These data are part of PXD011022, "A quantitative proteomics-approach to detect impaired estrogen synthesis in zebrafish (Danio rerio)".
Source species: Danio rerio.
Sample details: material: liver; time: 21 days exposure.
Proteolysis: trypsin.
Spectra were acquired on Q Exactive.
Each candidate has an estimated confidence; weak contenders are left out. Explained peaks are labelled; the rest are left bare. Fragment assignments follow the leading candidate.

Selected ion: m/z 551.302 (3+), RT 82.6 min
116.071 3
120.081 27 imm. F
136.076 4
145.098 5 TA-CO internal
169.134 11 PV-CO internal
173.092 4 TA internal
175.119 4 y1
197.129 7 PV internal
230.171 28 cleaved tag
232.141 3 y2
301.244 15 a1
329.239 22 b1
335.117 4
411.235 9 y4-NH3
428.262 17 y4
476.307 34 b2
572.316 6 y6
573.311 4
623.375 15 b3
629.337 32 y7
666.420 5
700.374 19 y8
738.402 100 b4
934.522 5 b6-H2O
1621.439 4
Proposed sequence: (+229.16)-VFFDLTAGGSPVGR (99%)
Molecular formula: C73[13C]4H119N18[15N]O21 | Calculated mass: 1650.8932 Da | Share of listed intensity explained: 94% | Bond coverage: 10 of 13 | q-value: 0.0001 | Species: Danio rerio | Observed mass: 1650.884 Da